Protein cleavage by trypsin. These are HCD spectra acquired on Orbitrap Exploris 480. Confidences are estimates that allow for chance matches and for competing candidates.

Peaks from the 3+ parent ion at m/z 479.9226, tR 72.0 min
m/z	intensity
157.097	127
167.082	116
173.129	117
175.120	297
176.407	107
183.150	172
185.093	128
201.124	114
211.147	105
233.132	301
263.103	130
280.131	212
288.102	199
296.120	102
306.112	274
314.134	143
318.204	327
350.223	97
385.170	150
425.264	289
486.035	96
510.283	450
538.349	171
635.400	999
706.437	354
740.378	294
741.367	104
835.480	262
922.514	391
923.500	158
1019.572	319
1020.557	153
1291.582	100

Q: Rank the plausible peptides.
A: {"GTM[Oxidation]IPSEAPLLHR": 0.99}

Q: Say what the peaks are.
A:
* 157.097 = int(PS-CO)
* 167.082 = int(PS-H2O)
* 175.120 = y_1
* 183.150 = int(IP-CO)
* 185.093 = int(PS)
* 211.147 = int(IP)
* 288.102 = b_3-H2O
* 306.112 = b_3
* 314.134 = int(PSE)
* 318.204 = y_5(2+)
* 385.170 = int(PSEA)
* 425.264 = y_3
* 510.283 = y_9(2+)
* 538.349 = y_4
* 635.400 = y_5
* 706.437 = y_6
* 835.480 = y_7
* 922.514 = y_8
* 1019.572 = y_9

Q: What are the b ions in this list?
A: b3.

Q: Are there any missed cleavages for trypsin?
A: None.

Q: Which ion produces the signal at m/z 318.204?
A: The signal at m/z 318.204 is annotated y_5(2+): the last 5 residues (PLLHR), charge 2+.